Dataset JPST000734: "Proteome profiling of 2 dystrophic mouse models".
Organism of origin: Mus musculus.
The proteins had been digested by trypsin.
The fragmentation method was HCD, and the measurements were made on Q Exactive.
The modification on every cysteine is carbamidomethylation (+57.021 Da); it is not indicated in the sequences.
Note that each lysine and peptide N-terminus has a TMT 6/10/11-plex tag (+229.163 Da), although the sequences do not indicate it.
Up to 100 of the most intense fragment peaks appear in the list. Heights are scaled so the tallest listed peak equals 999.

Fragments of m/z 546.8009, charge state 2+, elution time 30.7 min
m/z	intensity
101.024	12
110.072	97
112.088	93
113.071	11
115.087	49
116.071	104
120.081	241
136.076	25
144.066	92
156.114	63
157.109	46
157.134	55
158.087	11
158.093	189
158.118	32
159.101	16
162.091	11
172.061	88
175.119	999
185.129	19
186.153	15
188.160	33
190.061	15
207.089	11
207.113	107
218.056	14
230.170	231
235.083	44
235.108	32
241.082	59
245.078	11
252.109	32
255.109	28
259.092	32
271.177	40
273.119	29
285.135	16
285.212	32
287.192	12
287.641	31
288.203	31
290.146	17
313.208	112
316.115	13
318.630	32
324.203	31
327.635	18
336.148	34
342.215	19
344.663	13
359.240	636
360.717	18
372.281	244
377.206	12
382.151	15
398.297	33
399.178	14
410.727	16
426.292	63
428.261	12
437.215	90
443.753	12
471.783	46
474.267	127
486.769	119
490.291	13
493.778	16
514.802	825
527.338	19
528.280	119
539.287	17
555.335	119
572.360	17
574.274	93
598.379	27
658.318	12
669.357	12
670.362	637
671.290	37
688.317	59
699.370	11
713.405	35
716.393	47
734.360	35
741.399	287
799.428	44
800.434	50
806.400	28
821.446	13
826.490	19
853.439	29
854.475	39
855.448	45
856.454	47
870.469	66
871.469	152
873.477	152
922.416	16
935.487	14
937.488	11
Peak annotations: y1 (175.119); y2 (288.203); y3 (359.240); y4 (474.267); y6 (716.393); b1 (377.206); b2 (490.291); b4 (734.360); y1-H2O (157.109); y1-NH3 (158.093); y2-NH3 (271.177); y3-NH3 (342.215); y6-NH3 (699.370); b2-CH4SO (426.292); b3-CH4SO (555.335); b4-CH4SO (670.362); b5-CH4SO (741.399); prec-CH4SO++ (514.802); internal EDA (316.115); immonium R-NH3 (112.088); intact tag (230.170)
Match: M[+15.9949]IEDAIR
Confidence: very high, 99%
PTMs: oxidation on M1; Molecular formula: C43[13C]4H82N11[15N]O15S; Calculated monoisotopic mass: 1091.5848 Da; Precursor mass error: +2.3 ppm; Backbone bonds with an ion: 6 of 6; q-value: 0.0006; Protein match: RAF proto-oncogene serine/threonine-protein kinase (Raf1, Q99N57); Taxon: Mus musculus; Residues the ladder does not order: none